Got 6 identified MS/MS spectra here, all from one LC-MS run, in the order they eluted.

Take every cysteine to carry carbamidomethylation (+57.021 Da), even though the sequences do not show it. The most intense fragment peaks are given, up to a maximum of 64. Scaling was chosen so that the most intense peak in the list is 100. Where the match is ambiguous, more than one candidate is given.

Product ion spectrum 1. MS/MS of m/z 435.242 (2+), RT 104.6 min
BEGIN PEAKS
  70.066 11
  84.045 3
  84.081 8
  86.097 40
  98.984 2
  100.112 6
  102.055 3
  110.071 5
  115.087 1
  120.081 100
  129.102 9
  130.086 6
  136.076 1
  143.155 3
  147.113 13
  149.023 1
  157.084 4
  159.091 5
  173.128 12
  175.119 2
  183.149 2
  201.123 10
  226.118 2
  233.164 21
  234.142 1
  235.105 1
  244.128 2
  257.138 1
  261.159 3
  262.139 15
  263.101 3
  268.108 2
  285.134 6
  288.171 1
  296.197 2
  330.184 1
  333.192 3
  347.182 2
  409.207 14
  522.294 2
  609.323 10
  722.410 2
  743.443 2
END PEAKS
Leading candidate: FLSLFDK [high, 99%]
Chemical formula: C43H64N8O11 | Theoretical neutral mass: 868.4695 Da | Organism: Schistosoma mansoni
Peaks accounted for:
120.081,imm. F
86.097,imm. L/I
233.164,a2+
262.139,y2+
409.207,y3+
147.113,y1+
173.128,int. LS-CO
609.323,y5+
201.123,int. LS
129.102,y1-H2O+
84.081,imm. K-NH3
130.086,y1-NH3+
261.159,b2+
263.101,int. FD
522.294,y4+
244.128,y2-H2O+
722.410,y6+
330.184,b3-H2O+
235.105,int. FD-CO

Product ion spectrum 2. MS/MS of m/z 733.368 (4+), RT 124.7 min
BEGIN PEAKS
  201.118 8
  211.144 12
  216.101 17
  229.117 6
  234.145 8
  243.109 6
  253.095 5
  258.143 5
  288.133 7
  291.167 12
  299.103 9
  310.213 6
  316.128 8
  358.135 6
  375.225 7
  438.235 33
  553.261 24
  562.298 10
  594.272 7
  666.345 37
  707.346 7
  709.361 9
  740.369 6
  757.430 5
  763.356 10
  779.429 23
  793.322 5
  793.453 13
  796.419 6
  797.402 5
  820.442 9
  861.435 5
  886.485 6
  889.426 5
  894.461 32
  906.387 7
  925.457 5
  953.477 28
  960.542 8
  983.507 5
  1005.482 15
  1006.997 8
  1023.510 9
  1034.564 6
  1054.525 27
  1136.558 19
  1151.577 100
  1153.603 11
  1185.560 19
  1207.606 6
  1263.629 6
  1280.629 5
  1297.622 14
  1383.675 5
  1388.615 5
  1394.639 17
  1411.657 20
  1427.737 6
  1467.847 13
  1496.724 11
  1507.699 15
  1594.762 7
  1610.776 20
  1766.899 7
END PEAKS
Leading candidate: AKPLVHDFKDETDNLANQDILDFGSK [fairly high, 90%]
Chemical formula: C129H200N34O44 | Theoretical neutral mass: 2929.4458 Da | Organism: Schistosoma mansoni
Peaks accounted for:
666.345,y6+
438.235,y4+
894.461,y8+
553.261,y5+
779.429,y7+
1610.776,b14+
1136.558,y10+
1005.482,y9-NH3+
291.167,y3+
1496.724,b13+
562.298,int. PLVHD
709.361,int. PLVHDF
234.145,y2+
1263.629,b11-NH3+
358.135,int. NQD
1207.606,y11+
310.213,int. PLV
1383.675,b25-H2O++

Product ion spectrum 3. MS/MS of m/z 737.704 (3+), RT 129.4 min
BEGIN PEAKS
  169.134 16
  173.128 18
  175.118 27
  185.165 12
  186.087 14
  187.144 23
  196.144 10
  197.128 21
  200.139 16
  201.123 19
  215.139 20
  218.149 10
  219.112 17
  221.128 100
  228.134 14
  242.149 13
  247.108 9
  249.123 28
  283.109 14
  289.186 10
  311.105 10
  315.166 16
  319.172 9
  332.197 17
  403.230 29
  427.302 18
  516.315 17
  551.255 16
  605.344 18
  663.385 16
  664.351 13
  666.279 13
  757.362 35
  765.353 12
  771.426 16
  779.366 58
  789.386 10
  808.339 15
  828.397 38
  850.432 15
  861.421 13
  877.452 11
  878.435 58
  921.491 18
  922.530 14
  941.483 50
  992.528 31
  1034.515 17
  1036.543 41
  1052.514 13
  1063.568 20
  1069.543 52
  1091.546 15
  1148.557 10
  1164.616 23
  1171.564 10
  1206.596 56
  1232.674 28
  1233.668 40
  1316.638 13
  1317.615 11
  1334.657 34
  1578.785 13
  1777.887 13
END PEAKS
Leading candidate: TFANSLSGVQHQLAGFNTYR [high, 99%]
Chemical formula: C98H147N29O30 | Theoretical neutral mass: 2210.0869 Da | Organism: Schistosoma mansoni
Peaks accounted for:
221.128,a2+
1206.596,y10+
1069.543,y9+
941.483,y8+
828.397,y7+
757.362,y6+
1334.657,y11+
249.123,b2+
175.118,y1+
315.166,int. NSL
1777.887,y16+
1052.514,y9-NH3+
1316.638,y11-H2O+
242.149,int. LAG
789.386,y14++

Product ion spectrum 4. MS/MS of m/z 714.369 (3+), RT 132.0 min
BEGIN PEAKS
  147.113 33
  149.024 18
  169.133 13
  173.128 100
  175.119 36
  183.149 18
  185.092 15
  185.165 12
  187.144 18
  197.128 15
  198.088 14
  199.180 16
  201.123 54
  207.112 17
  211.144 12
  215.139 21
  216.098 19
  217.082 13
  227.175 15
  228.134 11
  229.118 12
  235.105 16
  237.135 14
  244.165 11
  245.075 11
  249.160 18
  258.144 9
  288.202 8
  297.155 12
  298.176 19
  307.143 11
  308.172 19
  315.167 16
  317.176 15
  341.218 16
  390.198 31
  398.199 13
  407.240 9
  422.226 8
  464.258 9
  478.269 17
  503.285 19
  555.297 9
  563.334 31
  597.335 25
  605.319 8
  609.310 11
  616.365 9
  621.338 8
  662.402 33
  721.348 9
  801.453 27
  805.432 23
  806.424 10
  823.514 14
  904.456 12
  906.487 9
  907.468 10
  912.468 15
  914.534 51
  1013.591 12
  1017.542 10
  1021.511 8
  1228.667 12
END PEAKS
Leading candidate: VHAVVGVLTDETDPMVTVMK [fairly high, 90%]
Chemical formula: C93H157N23O30S2 | Theoretical neutral mass: 2140.0908 Da
Peaks accounted for:
147.113,y1+
662.402,b7+
563.334,b6+
805.432,y7+
308.172,b3+
478.269,y4+
237.135,b2+
407.240,b4+
1021.511,y9+

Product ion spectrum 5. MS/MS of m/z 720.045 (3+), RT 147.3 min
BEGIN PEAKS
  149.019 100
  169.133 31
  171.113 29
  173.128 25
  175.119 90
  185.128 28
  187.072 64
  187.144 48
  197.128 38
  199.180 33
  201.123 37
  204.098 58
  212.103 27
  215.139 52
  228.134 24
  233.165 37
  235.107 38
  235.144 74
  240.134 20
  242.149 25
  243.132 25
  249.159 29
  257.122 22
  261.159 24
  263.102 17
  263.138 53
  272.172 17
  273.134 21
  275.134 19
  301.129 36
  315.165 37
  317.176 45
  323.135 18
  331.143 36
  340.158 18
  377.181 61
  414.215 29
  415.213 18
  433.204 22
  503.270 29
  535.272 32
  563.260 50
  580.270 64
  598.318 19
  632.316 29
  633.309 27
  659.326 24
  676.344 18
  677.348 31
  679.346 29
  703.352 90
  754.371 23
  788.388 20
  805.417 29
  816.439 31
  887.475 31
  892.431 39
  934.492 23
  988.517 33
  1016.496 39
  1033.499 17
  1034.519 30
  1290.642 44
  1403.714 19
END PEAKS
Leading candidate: LTTELSTPFVNQRWFYR [fairly high, 90%]
Chemical formula: C101H148N26O27 | Theoretical neutral mass: 2157.1007 Da | Organism: Schistosoma mansoni
Peaks accounted for:
175.119,y1+
215.139,b2+
187.144,a2+
197.128,b2-H2O+
535.272,y7++
414.215,y5++
243.132,y3++

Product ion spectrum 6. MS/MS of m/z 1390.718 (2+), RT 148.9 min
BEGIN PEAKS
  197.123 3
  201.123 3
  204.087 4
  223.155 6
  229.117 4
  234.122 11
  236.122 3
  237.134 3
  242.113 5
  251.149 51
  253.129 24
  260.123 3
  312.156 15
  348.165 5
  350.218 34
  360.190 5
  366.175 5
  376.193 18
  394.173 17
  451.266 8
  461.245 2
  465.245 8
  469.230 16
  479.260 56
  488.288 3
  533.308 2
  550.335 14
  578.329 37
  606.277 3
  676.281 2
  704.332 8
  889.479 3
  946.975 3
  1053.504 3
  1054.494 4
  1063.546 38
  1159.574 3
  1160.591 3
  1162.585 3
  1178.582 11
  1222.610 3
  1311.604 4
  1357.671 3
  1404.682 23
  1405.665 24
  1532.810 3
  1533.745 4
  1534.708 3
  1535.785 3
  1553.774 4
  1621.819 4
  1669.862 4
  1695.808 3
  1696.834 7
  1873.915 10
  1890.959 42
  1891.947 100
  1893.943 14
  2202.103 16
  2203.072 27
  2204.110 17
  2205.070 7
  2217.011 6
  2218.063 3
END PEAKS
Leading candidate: LHVEVPVDPVYKPEDLFVNVDSNR [fairly high, 90%]
Chemical formula: C126H194N32O39 | Theoretical neutral mass: 2779.4181 Da | Organism: Schistosoma mansoni
Peaks accounted for:
1891.947,y16+
479.260,b4+
251.149,b2+
1063.546,y9+
578.329,b5+
350.218,b3+
2203.072,y19+
1404.682,y12+
376.193,y3+
312.156,int. PVD
550.335,a5+
1178.582,y10+
1873.915,y16-H2O+
704.332,y6+
465.245,int. HVEV
451.266,a4+
223.155,a2+
360.190,int. PVY
348.165,int. HVE-H2O
366.175,int. HVE
229.117,int. VE
1695.808,y14+
488.288,int. PVYK
201.123,int. VE-CO
237.134,int. HV
889.479,b8+
461.245,b4-H2O+

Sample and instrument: Species of origin: Schistosoma mansoni. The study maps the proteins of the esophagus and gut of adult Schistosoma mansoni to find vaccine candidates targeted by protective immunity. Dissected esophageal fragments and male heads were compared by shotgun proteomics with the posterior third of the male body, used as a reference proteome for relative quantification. Conditions of this sample: material: male head; time: adult, 45 days after mouse infection; sex: male. Digestion of the proteins employed trypsin.